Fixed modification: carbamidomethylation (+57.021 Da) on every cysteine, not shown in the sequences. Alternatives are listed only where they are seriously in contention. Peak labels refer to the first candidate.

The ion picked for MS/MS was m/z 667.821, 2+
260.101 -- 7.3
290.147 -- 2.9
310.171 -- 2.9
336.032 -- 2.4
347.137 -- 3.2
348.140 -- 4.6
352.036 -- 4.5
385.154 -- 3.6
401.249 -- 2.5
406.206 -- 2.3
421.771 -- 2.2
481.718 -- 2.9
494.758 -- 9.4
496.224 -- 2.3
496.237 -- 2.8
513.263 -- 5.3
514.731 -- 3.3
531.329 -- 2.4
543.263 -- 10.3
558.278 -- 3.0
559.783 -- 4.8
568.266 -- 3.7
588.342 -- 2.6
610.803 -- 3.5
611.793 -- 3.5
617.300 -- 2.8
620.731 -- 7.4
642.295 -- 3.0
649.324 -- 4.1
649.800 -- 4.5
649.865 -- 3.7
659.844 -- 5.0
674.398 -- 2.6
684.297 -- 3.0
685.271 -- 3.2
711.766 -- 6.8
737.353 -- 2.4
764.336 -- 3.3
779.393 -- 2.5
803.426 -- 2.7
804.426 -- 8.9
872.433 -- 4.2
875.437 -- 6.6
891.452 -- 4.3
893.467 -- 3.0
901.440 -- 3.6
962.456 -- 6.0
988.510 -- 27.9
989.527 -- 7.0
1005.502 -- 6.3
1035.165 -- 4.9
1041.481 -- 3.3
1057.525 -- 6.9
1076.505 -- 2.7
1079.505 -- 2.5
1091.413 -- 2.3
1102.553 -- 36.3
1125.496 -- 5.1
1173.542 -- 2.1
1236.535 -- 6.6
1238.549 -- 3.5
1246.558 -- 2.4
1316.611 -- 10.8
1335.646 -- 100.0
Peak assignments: 290.147 y2 +DR | 531.329 y4 +LK | 588.342 y5 +G | 804.426 y7 +SE | 891.452 y8 +S | 988.510 y9 +P | 494.758 y9^2 | 1102.553 y10 +N | 617.300 y11^2 +M | 347.137 b3 +TMN | 543.263 y10-17^2
Match: TMNPSSEGLKDR
Match confidence: confident, 99%
Alternatives: none in contention
Modified residues: none
Elemental formula: C53H91N17O21S
Bond coverage: 8 of 11
From protein: Cytoplasmic dynein 1 heavy chain 1 (DYNC1H1, Q14204)
Residues: 3067-3078
Peptide ends: one end was not made by the enzyme
Order not shown by the fragments: S6-E7, L9-K10, D11-R12

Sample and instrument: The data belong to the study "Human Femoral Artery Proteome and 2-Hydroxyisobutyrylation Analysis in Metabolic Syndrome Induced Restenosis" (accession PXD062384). Source species: Homo sapiens. Cleaved with trypsin. Spectra were acquired on timsTOF Pro. Multiply charged fragments may be listed at their singly charged m/z, since the data were charge-deconvoluted.